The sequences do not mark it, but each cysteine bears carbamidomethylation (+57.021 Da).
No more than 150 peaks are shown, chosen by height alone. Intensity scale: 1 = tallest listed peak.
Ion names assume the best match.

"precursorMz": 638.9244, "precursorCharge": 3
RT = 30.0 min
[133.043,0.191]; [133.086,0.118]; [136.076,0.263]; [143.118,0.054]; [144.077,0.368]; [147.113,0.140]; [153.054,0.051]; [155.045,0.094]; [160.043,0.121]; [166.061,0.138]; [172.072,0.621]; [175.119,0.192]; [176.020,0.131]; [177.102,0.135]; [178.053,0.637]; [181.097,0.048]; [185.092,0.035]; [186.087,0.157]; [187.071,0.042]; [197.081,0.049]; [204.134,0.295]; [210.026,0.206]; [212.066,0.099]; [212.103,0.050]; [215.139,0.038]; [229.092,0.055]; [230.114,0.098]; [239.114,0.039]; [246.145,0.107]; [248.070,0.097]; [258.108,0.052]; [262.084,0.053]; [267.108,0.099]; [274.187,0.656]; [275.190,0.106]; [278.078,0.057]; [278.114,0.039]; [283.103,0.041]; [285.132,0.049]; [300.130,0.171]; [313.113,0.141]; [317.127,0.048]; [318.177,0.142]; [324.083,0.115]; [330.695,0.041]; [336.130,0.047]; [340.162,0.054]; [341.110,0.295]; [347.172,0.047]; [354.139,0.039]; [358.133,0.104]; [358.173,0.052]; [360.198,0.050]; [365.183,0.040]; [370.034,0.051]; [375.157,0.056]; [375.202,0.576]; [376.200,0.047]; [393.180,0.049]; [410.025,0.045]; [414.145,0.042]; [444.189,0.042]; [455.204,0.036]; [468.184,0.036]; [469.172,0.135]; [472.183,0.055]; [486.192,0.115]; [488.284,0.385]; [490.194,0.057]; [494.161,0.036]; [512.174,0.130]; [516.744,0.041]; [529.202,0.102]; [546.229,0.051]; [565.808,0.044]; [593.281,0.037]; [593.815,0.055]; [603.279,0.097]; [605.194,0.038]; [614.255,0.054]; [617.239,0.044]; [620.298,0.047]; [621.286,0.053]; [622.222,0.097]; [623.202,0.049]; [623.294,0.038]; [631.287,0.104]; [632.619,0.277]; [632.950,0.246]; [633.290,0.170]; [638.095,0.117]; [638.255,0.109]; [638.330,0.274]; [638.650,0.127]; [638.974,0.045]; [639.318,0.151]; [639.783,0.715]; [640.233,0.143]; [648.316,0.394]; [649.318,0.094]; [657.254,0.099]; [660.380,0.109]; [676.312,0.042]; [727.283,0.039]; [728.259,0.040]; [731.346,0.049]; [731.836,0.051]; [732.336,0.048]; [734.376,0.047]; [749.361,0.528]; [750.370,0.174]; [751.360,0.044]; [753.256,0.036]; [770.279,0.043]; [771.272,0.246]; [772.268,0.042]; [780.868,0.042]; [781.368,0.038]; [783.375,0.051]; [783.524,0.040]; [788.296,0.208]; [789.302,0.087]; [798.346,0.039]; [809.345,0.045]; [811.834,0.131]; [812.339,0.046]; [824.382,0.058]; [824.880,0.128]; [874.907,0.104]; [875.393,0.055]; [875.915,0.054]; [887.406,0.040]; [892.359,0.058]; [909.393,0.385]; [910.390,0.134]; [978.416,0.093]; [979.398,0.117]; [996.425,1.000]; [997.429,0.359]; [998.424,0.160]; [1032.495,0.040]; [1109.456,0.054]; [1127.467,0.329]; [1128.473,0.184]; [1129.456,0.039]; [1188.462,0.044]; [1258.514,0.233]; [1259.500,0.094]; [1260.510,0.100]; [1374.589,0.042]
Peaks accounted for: y1 = 147.11, y2 = 204.13, y3 = 318.18, y4 = 375.20, y5 = 488.28, y6 = 648.32, y7 = 749.36, y8 = 909.39, y8++ = 455.20, y9 = 996.43, y10 = 1127.47, y11 = 1258.51, b1 = 172.07, b2 = 229.09, b3 = 358.13, b4 = 472.18, b5 = 529.20, b6 = 657.25, b7 = 788.30, y4-NH3 = 358.17, y6-NH3 = 631.29, y7-H2O = 731.35, y8-NH3 = 892.36, y9-H2O = 978.42, y9-NH3 = 979.40, y10-H2O = 1109.46, b2-NH3 = 212.07, b3-NH3 = 341.11, b5-NH3 = 512.17, b7-H2O = 770.28, b7-NH3 = 771.27, a1 = 144.08, int. GQ = 186.09, int. GE = 187.07, int. SC = 248.07, int. CT = 262.08, int. NGQ = 300.13, int. GQM = 317.13, C(cam) immonium = 133.04, y6 isotope = 649.32, y7 isotope = 750.37, b7 isotope = 789.30, y8 isotope = 910.39, y9 isotope = 997.43, y9 2nd isotope = 998.42, y10 isotope = 1128.47
First choice: [Carbamyl]-QGENGQMMSCTCLGNGK
Probability correct: 85%
Lower-ranked matches: -
Modified residues: carbamylation on the N-terminus
Calculated mass: 1913.7488 Da
Share of listed intensity explained: 49%
Bonds covered: 16 of 16
From protein: Fibronectin (FN1, P02751)
Residues whose order the peaks leave open: none

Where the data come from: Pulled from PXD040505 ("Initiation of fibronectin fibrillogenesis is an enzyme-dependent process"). The specimen is from Homo sapiens. The peptides result from digestion with trypsin. Tandem mass spectra were obtained by HCD.